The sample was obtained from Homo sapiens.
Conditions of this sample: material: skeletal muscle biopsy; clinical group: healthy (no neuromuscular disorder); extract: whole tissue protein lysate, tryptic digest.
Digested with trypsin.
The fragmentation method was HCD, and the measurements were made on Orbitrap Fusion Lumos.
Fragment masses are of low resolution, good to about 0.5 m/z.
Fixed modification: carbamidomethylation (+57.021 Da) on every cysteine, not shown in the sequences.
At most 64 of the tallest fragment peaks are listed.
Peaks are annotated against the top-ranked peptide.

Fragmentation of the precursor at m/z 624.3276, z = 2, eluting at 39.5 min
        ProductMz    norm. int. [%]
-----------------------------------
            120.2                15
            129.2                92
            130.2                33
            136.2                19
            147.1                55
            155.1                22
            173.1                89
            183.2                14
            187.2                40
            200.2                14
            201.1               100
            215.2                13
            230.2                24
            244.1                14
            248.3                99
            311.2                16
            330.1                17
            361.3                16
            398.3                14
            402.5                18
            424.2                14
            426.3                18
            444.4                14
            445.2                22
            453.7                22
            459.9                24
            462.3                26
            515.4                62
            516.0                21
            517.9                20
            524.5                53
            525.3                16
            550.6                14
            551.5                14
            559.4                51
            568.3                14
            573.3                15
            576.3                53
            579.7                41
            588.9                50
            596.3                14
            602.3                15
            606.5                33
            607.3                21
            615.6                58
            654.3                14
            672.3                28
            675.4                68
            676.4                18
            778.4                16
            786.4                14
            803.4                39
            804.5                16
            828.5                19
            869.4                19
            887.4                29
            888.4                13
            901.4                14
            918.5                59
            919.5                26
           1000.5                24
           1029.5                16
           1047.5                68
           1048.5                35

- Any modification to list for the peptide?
  No, there is none to report.

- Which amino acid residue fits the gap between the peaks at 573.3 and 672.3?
  Subtraction gives 99.0, which matches the residue mass of valine (V) (99.1).

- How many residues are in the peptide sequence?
  11 residues in total.

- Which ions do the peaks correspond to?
  147.1 y1; 173.1 a2; 201.1 b2; 248.3 y2; 330.1 b3; 361.3 y3; 402.5 y7++; 444.4 b8++ or y4-H2O; 445.2 b4; 459.9 y8++; 462.3 y4; 524.5 y9++; 573.3 b5; 576.3 y5; 588.9 y10++; 615.6 precursor-H2O++; 654.3 b6-H2O; 672.3 b6; 675.4 y6; 676.4 y6 13C; 786.4 b7 or y7-NH3; 803.4 y7; 804.5 y7 13C; 869.4 b8-H2O; 887.4 b8; 888.4 b8 13C; 918.5 y8; 919.5 y8 13C; 1000.5 b9; 1029.5 y9-H2O; 1047.5 y9; 1048.5 y9 13C

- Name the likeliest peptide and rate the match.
  AEEDKVNTLTK
Estimated confidence: 99%

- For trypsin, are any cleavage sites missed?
  1: after K5.

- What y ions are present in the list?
  y1, y2, y3, y4, y5, y6, y7, y8, y9 and y10.